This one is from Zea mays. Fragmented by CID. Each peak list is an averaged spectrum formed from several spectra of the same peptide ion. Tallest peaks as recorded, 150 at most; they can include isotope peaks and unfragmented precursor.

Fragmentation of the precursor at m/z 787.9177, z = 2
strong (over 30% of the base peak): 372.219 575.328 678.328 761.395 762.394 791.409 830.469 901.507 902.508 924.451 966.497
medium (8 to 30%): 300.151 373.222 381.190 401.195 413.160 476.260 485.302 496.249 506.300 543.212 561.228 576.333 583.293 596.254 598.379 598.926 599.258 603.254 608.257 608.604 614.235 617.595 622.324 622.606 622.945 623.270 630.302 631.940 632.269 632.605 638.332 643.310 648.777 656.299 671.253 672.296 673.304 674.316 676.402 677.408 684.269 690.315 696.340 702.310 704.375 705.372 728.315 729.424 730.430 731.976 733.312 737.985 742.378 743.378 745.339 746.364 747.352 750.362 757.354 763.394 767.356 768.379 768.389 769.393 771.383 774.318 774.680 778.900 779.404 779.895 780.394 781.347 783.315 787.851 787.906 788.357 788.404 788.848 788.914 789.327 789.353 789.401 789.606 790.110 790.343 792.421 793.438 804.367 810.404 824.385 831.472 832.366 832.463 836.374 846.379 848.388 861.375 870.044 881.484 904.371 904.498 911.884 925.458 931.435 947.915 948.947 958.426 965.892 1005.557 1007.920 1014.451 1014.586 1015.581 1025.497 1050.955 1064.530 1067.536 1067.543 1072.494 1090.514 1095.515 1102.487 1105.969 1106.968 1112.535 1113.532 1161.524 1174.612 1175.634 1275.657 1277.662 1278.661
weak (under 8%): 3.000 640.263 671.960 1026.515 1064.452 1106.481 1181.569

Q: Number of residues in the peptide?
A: Peptide length = 15 residues.

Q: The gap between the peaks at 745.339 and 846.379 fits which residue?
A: Between the peaks lies a gap of 101.040, matching threonine (T), for which the residue mass is 101.048.

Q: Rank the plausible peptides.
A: GIETC(cam)IATMLIPGAK [99%]

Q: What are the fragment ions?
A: 372.219 [y4] | 485.302 [y5] | 598.379 [y6] | 729.424 [y7] | 830.469 [y8] | 901.507 [y9] | 1014.586 [y10] | 1174.612 [y11] | 1275.657 [y12] | 638.332 [y12++] | 300.151 [b3] | 401.195 [b4] | 561.228 [b5] | 674.316 [b6] | 745.339 [b7] | 846.379 [b8] | 1090.514 [b10] | 543.212 [b5-H2O] | 656.299 [b6-H2O] | 1072.494 [b10-H2O] | 778.900 [precursor-H2O++] | 787.906 [precursor++] | 373.222 [y4 isotope] | 730.430 [y7 isotope] | 779.404 [precursor-H2O++ isotope] | 779.895 [precursor-H2O++ 2nd isotope] | 780.394 [precursor-H2O++ 3rd isotope] | 788.404 [precursor++ isotope] | 831.472 [y8 isotope] | 832.463 [y8 2nd isotope] | 902.508 [y9 isotope] | 1015.581 [y10 isotope] | 1175.634 [y11 isotope]

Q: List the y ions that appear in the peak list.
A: y4, y5, y6, y7, y8, y9, y10, y11 and y12.

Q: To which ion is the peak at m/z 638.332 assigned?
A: m/z 638.332 corresponds to y12++, i.e. the last 12 residues (TCIATMLIPGAK), charge 2+.